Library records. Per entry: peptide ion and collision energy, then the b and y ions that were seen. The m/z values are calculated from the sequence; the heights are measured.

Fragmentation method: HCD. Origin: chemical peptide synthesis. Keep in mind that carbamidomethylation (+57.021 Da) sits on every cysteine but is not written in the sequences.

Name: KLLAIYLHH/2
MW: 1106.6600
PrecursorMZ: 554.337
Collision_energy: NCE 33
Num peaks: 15
156.077 100 y1
242.186 8 b2
293.136 24 y2
355.270 10 b3
406.220 9 y3
426.307 5 b4
539.392 5 b5
569.283 13 y4
682.367 14 y5
702.455 5 b6
753.404 24 y6
815.539 9 b7
866.488 38 y7
952.598 11 b8
979.572 17 y8

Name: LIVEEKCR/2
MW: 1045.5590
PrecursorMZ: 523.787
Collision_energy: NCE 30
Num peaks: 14
175.119 3 y1
227.175 44 b2
296.647 2 y4++
326.244 5 b3
335.150 5 y2
361.169 5 y5++
410.703 65 y6++
455.286 2 b4
463.245 11 y3
467.245 21 y7++
592.287 21 y4
721.330 45 y5
820.398 100 y6
933.482 5 y7

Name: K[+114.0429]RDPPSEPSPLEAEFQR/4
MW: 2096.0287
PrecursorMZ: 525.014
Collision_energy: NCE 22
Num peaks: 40
175.119 6 y1
225.627 3 y3++
257.640 2 b3++
290.148 2 y4++
303.178 11 y2
306.167 2 b4++
325.666 15 y5++
354.693 4 b5++
370.184 3 b9+++
390.188 5 y6++
398.209 3 b6++
399.246 1 b2
402.535 8 b10+++
440.230 6 b11+++
450.246 51 y3
462.730 15 b7++
483.244 14 b12+++
495.256 26 y8++
506.923 8 b13+++
511.257 6 b8++
514.273 8 b3
549.937 2 b14+++
554.773 100 b9++
579.289 46 y4
587.299 8 y10++
603.299 28 b10++
611.326 2 b4
650.326 61 y5
651.820 2 y11++
659.841 74 b11++
695.336 1 y12++
724.362 64 b12++
759.881 23 b13++
779.368 49 y6
795.411 2 b6
824.402 10 b14++
892.452 5 y7
924.453 10 b7
989.505 3 y8
1108.538 2 b9

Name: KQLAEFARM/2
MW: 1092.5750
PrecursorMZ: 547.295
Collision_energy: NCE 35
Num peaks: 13
150.058 1 y1
257.161 10 b2
306.159 3 y2
370.245 7 b3
377.197 5 y3
441.282 2 b4
472.769 2 b8++
524.265 22 y4
570.325 1 b5
653.308 20 y5
724.345 56 y6
837.429 100 y7
965.487 53 y8

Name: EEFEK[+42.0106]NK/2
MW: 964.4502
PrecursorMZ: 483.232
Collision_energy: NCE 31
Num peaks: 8
147.113 50 y1
259.092 26 b2
261.156 60 y2
354.190 32 y5++
431.261 100 y3
560.304 89 y4
707.372 92 y5
836.415 7 y6

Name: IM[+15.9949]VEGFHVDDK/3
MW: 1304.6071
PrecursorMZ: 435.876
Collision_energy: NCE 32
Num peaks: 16
147.113 37 y1
261.127 27 b2
262.140 100 y2
307.151 13 y5++
377.167 34 y3
380.685 3 y6++
409.196 13 y7++
473.717 18 y8++
476.235 44 y4
523.251 16 y9++
596.769 4 y10++
613.294 37 y5
760.362 6 y6
817.384 59 y7
946.427 56 y8
1045.495 5 y9

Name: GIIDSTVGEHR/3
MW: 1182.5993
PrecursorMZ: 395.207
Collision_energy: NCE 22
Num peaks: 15
171.113 20 b2
175.119 3 y1
284.197 2 b3
299.159 4 y5++
312.178 7 y2
349.683 5 y6++
393.199 29 y7++
441.220 3 y3
450.712 50 y8++
498.242 55 y4
507.254 100 y9++
597.310 16 y5
698.358 7 y6
785.390 15 y7
900.417 10 y8

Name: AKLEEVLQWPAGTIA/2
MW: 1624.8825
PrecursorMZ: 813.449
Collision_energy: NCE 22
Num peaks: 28
200.139 5 b2
203.139 21 y2
304.187 4 y3
313.223 2 b3
361.208 5 y4
432.245 2 y5
442.266 4 b4
529.298 100 y6
549.303 2 b9++
571.309 7 b5
597.830 2 b10++
633.348 2 b11++
661.859 5 b12++
670.377 29 b6
712.383 46 b13++
715.377 45 y7
768.925 23 b14++
783.461 24 b7
843.436 13 y8
911.520 45 b8
956.520 13 y9
1055.588 2 y10
1097.599 68 b9
1184.631 1 y11
1194.652 2 b10
1265.689 10 b11
1322.710 4 b12
1423.758 12 b13